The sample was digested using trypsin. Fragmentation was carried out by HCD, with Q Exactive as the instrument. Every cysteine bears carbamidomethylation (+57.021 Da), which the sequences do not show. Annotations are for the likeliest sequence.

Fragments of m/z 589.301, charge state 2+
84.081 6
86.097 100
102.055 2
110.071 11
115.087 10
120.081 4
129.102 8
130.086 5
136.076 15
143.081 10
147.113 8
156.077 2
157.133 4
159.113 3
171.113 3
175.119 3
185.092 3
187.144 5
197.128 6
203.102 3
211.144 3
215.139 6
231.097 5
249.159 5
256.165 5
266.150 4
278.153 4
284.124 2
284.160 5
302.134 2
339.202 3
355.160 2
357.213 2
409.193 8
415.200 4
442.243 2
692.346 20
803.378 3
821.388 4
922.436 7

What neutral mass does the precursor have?
Applying (m/z − 1.00728) × 2 yields 1176.587 Da.

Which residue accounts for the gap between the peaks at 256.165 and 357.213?
Delta = 101.048; match: threonine (T) (residue mass 101.048).

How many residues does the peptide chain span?
11 residues.

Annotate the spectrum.
L/I immonium 86.097, y6 692.346, b2 143.081, a2 115.087, y1 147.113, y3 409.193, y1-H2O 129.102, y8 922.436, int IT 215.139, int IT-H2O 197.128, K-NH3 immonium 84.081, b3 256.165, int IT-CO 187.144, int PSV 284.160, int TE 231.097, y1-NH3 130.086, int PSV-H2O 266.150, y2 278.153, int PSVM 415.200, y7 821.388, b4-H2O 339.202, int PS 185.092, int TE-CO 203.102, y7-H2O 803.378, b4 357.213, E immonium 102.055

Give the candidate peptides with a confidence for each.
AAITEPSVMMK - 0.99

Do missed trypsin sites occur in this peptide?
None present.

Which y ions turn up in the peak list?
y1, y2, y3, y6, y7 and y8.